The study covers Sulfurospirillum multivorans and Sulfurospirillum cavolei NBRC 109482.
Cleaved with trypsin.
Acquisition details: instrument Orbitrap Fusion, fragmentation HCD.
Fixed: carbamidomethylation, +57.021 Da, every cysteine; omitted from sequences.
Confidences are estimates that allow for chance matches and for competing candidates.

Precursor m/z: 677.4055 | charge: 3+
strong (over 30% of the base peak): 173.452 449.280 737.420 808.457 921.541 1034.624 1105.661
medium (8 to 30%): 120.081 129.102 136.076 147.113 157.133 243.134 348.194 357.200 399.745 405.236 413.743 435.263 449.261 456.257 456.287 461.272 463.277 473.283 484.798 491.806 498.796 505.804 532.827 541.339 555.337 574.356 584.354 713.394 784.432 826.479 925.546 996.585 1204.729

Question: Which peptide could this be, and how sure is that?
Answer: RGEIKEIVALIAYLNSLK, 0.99

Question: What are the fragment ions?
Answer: 129.102 [y1-H2O]; 136.076 [imm(Y)]; 147.113 [y1]; 243.134 [internal-EI]; 348.194 [b6-H2O^2]; 357.200 [b6^2]; 413.743 [b7^2]; 456.257 [b4]; 461.272 [y4]; 463.277 [b8^2]; 498.796 [b9^2]; 555.337 [b10^2]; 574.356 [y5]; 584.354 [b5]; 713.394 [b6]; 737.420 [y6]; 808.457 [y7]; 826.479 [b7]; 921.541 [y8]; 925.546 [b8]; 996.585 [b9]; 1034.624 [y9]; 1105.661 [y10]; 1204.729 [y11]

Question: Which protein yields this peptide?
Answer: Cbb3-type cytochrome c oxidase subunit CcoO (ccoO, A0AA86AN52, Sulfurospirillum multivorans), residues 204 to 221.

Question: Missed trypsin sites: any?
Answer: 2 altogether: after R1 and K5.